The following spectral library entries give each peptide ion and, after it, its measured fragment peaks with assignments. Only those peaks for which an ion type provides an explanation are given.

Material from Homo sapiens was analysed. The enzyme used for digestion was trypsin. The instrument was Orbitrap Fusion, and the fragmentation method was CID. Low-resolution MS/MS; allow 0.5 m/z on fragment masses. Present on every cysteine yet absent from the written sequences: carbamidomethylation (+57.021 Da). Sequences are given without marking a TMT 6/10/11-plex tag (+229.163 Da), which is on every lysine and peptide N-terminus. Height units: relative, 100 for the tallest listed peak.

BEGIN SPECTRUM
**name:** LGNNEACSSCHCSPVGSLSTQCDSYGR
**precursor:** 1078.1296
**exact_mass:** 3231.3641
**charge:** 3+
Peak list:
• 482.3 — 39 = y4
• 730.2 — 39 = b11^2
• 757.3 — 37 = y6
• 810.4 — 56 = b12^2 or b6-H2O
• 828.4 — 21 = b6
• 845.0 — 27 = b13-H2O^2
• 853.8 — 73 = b13^2
• 951.9 — 67 = b15^2
• 980.4 — 26 = b16^2
• 986.3 — 21 = y8
• 988.3 — 19 = b7
• 1015.3 — 19 = b17-H2O^2 or b17-NH3^2
• 1024.0 — 17 = b17^2
• 1186.3 — 25 = y10
• 1238.6 — 30 = y22^2 or b21^2
• 1273.3 — 21 = y11
• 1322.4 — 44 = b10
• 1330.4 — 70 = y12
• 1331.4 — 33 = y12+i
• 1376.2 — 93 = b23^2
• 1445.8 — 17 = y26^2
• 1459.6 — 17 = b11
• 1526.8 — 100 = y14
• 1527.7 — 34 = y14+i
• 1613.8 — 56 = y15
• 1614.8 — 23 = y15+i
• 1773.8 — 27 = y16
END SPECTRUM
P(correct): 99%